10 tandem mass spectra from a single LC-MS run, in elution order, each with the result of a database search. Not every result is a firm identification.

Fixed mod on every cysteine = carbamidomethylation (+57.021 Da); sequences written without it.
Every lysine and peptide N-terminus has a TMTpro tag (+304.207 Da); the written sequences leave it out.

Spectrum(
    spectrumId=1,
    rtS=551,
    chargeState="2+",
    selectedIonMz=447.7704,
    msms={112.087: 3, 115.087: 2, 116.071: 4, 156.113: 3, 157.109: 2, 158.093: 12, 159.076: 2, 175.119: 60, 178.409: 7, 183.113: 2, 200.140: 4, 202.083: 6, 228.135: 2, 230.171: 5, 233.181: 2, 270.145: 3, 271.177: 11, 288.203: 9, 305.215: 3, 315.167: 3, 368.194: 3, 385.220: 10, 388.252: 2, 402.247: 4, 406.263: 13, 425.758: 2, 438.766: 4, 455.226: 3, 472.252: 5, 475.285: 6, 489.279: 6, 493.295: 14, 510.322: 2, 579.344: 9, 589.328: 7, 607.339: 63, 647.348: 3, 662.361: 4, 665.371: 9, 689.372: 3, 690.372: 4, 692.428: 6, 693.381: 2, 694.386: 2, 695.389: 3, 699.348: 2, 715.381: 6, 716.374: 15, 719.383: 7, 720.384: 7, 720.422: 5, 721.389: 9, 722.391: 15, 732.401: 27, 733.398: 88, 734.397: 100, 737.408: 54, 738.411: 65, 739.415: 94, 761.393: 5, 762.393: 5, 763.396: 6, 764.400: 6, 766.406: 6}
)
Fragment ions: no ion series assigned
Best candidate: no confident match

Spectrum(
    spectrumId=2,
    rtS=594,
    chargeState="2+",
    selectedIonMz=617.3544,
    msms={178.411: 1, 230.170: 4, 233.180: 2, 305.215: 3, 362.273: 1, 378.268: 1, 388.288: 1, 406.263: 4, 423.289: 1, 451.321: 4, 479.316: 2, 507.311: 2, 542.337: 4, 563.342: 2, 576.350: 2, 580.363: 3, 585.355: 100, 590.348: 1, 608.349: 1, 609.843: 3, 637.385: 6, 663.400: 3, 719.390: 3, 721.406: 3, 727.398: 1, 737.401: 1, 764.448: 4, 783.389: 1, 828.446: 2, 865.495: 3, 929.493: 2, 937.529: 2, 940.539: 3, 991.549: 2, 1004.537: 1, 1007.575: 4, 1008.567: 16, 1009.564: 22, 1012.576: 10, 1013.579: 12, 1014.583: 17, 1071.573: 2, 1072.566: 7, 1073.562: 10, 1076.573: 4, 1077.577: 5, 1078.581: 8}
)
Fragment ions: no ion series assigned
Best candidate: not identified

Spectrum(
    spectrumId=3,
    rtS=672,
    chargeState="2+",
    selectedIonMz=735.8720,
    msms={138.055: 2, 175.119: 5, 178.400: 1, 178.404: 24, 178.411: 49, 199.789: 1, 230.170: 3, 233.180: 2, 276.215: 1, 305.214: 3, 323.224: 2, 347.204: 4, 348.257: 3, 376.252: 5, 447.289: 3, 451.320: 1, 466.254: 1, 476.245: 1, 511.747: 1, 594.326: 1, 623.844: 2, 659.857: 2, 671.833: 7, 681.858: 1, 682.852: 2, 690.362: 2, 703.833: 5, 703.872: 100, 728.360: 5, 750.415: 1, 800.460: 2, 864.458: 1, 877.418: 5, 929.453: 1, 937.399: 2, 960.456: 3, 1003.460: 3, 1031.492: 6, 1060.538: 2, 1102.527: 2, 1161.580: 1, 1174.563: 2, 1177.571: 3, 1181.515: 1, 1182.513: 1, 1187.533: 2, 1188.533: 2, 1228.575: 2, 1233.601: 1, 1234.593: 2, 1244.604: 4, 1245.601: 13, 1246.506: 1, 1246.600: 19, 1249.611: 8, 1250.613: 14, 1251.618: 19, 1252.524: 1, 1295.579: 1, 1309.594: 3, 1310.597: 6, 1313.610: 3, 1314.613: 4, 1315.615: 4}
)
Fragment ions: no ion series assigned
Best candidate: not identified

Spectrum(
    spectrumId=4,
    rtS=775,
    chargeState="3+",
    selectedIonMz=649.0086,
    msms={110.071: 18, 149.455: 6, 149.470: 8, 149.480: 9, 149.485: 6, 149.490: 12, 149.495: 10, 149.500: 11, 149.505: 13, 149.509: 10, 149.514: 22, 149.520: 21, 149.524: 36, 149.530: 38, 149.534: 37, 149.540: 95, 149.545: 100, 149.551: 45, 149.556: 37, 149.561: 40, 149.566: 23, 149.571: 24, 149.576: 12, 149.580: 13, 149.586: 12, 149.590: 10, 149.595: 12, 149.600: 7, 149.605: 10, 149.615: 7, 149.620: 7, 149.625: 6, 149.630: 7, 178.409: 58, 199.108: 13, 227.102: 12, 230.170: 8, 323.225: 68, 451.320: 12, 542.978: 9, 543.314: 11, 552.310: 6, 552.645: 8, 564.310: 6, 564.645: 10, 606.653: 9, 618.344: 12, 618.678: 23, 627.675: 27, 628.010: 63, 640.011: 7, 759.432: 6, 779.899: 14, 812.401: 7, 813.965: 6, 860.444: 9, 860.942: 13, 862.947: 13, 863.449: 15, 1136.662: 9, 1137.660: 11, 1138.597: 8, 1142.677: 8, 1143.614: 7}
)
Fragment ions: no ion series assigned
Best candidate: not identified

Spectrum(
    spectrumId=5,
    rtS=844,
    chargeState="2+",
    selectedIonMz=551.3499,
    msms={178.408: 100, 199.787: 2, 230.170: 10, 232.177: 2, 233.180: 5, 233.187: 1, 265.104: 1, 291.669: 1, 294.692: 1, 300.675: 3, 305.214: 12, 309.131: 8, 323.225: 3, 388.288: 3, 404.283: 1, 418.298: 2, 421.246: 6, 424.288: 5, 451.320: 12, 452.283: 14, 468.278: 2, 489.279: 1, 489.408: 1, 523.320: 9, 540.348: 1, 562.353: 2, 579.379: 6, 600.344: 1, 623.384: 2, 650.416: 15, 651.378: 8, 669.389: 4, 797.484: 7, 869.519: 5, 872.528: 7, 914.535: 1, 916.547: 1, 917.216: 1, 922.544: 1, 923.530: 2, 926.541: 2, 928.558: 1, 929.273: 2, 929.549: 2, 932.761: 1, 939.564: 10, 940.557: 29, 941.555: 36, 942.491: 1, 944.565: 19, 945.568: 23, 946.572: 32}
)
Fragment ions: no ion series assigned
Best candidate: unassigned

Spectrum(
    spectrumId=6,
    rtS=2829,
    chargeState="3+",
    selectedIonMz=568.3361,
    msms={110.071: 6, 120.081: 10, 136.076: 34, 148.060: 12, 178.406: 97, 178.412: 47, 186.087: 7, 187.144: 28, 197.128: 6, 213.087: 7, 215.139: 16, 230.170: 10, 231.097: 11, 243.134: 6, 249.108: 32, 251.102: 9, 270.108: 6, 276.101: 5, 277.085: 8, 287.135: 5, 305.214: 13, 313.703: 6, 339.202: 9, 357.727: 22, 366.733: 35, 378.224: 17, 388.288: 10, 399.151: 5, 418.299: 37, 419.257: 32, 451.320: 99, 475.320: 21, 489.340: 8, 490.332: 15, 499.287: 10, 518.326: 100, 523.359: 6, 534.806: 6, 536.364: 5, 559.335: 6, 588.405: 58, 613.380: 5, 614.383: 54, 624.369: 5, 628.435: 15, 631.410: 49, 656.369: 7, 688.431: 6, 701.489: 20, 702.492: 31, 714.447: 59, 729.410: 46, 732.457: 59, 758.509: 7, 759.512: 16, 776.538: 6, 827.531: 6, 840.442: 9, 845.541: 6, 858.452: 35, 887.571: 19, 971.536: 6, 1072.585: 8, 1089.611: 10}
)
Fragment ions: 136.076 (imm. Y) | 187.144 (internal IT-CO) | 197.128 (internal IT-H2O) | 215.139 (internal IT) | 243.134 (internal IE) | 305.214 (cleaved tag) | 419.257 (b1) | 451.320 (y1) | 490.332 (a2) | 518.326 (b2) | 614.383 (y2) | 631.410 (b3) | 714.447 (b4-H2O) | 729.410 (y3) | 732.457 (b4) | 827.531 (b5-H2O) | 840.442 (y4-H2O) | 845.541 (b5) | 858.452 (y4) | 971.536 (y5) | 1072.585 (y6) | 1089.611 (b7)
Best candidate: NVITIEDYK
Match confidence: 99%
Not ruled out: nothing close
Elemental formula: C65[13C]14H129N13[15N]4O23
Backbone bonds with an ion: 8 of 8

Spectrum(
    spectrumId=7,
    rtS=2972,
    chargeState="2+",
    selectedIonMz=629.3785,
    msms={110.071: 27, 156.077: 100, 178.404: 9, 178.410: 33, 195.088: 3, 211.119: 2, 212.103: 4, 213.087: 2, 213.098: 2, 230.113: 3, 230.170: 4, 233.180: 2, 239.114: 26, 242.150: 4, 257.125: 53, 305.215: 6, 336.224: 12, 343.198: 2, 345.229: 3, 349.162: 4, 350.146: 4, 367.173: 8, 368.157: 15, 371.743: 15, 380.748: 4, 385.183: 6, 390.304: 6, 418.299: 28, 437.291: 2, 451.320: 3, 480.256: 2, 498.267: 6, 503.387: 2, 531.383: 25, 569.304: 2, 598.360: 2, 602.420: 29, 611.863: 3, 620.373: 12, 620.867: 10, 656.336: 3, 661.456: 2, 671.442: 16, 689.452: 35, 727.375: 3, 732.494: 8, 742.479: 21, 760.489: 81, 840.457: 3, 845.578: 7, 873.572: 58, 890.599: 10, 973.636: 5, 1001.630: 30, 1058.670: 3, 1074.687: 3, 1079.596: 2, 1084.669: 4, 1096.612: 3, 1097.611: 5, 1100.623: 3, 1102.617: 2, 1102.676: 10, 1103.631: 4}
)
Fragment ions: no ion series assigned
Best candidate: no confident match

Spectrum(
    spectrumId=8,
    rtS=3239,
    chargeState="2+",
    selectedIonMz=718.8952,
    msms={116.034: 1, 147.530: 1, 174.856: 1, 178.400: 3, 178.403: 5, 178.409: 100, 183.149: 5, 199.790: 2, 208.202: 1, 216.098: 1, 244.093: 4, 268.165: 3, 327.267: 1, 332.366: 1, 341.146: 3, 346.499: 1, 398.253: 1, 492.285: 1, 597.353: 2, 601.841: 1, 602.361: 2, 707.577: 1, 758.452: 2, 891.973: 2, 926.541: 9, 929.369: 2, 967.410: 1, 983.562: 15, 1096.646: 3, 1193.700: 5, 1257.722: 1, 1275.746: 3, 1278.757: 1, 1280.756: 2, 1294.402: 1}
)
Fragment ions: no ion series assigned
Best candidate: none found

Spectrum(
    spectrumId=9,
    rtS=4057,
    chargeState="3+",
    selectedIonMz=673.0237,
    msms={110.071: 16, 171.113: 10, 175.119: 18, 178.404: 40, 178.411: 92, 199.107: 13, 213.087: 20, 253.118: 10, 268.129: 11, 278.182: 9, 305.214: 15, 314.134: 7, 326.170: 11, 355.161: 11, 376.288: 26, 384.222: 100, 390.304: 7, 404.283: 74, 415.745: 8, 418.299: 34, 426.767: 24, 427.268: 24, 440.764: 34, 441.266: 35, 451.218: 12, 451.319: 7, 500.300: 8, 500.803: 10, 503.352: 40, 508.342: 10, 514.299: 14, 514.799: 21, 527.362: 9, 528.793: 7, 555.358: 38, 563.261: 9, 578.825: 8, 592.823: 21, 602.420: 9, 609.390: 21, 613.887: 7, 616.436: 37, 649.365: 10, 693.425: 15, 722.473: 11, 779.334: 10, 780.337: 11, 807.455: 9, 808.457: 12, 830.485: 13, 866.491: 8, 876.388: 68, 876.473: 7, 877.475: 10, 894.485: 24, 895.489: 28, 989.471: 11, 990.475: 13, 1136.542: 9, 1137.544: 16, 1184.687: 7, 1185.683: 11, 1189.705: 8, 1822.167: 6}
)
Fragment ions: no ion series assigned
Best candidate: no peptide assigned
Several fragments fit a peptide of similar m/z: QLFHPEQLITGK (3+), giving 451.319 (y1) | 508.342 (y2) | 609.390 (y3) | 693.425 (b3) | 722.473 (y4) | 830.485 (b4) | 1189.705 (y8)

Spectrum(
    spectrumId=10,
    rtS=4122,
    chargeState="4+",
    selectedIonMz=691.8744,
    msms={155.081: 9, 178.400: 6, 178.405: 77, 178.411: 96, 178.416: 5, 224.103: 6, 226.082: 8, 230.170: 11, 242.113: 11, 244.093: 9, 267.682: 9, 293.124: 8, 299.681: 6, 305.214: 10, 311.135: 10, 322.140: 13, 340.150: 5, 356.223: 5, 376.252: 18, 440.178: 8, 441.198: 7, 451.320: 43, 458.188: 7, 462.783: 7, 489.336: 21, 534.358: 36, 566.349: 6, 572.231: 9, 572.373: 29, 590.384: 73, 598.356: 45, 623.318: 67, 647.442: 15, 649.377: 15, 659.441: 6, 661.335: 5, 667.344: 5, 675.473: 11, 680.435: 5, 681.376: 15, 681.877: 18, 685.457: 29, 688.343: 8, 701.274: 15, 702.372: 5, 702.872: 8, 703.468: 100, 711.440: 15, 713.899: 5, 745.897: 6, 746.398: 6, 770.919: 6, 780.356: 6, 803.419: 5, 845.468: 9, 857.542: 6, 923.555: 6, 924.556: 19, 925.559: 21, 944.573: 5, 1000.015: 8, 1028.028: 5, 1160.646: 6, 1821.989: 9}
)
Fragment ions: 224.103 (internal PGS-H2O) | 242.113 (internal PGS) | 305.214 (cleaved tag) | 376.252 (b1) | 458.188 (internal PGSSE) | 489.336 (b2) | 572.231 (internal PGSSEN) | 572.373 (b3-H2O) | 590.384 (b3) | 675.473 (a4) | 685.457 (b4-H2O) | 703.468 (b4) | 857.542 (b6) | 944.573 (b7) | 1160.646 (b9)
Best candidate: ALTLPGSSENEYIM[+15.9949]KAIM[+15.9949]R
Match confidence: 80%
Not ruled out: another sequence or form, probability 20%

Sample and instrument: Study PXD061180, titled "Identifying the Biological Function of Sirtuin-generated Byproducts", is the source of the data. Sample origin: Homo sapiens. The sample: strain: HCT116; material: cell lysate; extract: soluble fraction after 48-58 °C heat gradient; multiplexed treatments: water control, O-acetyl-ADP-ribose, ADP-ribose, nicotinamide, NAD, AMP (1 mM each). Proteins were proteolysed with trypsin. How were the spectra acquired? On Orbitrap Fusion Lumos, using HCD.